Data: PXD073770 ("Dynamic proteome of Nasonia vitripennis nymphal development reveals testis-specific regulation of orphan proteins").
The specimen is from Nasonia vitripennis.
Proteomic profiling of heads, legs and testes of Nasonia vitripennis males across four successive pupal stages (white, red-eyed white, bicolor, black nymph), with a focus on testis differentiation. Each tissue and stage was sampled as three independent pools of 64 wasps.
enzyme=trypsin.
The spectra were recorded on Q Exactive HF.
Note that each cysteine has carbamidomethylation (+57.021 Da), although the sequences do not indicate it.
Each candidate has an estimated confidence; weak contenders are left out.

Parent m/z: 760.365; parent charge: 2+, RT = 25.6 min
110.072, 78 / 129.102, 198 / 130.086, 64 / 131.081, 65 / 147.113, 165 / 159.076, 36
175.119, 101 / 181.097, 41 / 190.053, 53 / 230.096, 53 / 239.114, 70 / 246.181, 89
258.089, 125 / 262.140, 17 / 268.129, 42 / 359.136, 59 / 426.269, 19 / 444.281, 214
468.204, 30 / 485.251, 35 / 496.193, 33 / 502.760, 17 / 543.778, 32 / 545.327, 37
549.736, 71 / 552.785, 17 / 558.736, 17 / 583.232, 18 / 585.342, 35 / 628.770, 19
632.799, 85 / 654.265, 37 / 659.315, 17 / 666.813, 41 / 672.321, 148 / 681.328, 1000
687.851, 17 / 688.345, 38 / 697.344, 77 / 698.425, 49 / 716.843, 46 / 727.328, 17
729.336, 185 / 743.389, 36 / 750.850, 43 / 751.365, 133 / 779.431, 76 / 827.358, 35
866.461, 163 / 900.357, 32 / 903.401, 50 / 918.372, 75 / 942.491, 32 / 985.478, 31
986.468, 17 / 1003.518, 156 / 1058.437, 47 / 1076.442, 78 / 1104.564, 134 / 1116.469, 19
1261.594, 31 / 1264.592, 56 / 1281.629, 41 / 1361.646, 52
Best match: SAPCTHSSFTPTVK
Confidence in the match: 99%
Mods: only the fixed ones
Formula: C65H102N18O22S
Intensity explained: 70%
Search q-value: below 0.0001
Protein's organism: Nasonia vitripennis
Peaks accounted for: Imm-H at 110.072; y1-H2O at 129.102; y1-NH3 at 130.086; a2 at 131.081; y1 at 147.113; b2 at 159.076; internal-PC-CO at 230.096; internal-TH at 239.114; y2 at 246.181; internal-PC at 258.089; internal-PCT at 359.136; y4-H2O at 426.269; y4 at 444.281; internal-PCTH at 496.193; y10-H2O²⁺ at 543.778; y5 at 545.327; y10²⁺ at 552.785; internal-PCTHS at 583.232; b12-H2O²⁺ at 628.770; y11²⁺ at 632.799; b6 at 654.265; y12-H2O²⁺ at 672.321; y12²⁺ at 681.328; y13²⁺ at 716.843; y7 at 779.431; y8 at 866.461; y9 at 1003.518; b10-H2O at 1058.437; b10 at 1076.442; y10 at 1104.564; y11 at 1264.592; y12 at 1361.646